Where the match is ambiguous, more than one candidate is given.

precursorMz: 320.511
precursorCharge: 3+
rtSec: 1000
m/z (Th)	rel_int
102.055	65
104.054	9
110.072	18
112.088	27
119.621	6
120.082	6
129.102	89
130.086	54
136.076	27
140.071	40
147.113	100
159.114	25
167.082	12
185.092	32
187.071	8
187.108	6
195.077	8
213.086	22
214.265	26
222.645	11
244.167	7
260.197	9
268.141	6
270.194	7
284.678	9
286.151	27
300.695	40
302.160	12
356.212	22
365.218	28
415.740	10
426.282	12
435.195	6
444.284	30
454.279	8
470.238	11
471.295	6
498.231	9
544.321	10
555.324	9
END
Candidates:
  ETERPSIK [confident, 99%]
Modified residues: none
Formula: C40H70N12O15
Monoisotopic mass: 958.5084 Da
Explained intensity: 70%
Cleavages seen: 6 of 7
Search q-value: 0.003
Protein: Anillin (Anln, Q8K298)
Observed mass: 958.511 Da
Order not fixed by the main ion series: P5-S6
Fragment matches: 147.11: y1; 129.10: y1-H2O; 102.06: a1; 130.09: y1-NH3; 300.70: y5++; 185.09: internal PS; 444.28: y4; 365.22: y6++; 286.15: internal ER; 112.09: imm(R-NH3); 356.21: y6-H2O++; 213.09: b2-H2O; 167.08: internal PS-H2O; 470.24: internal ERPS; 222.65: y4++; 415.74: y7++; 498.23: b4-H2O; 260.20: y2; 454.28: internal RPSI; 268.14: internal ER-H2O

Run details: The material is from Mus musculus. Sample conditions: strain: C57BL/10J; extract: SDS lysate, MED FASP LysC and trypsin digest. Cleaved with trypsin. Mass spectrometer: Q Exactive HF. Fragmentation method: HCD.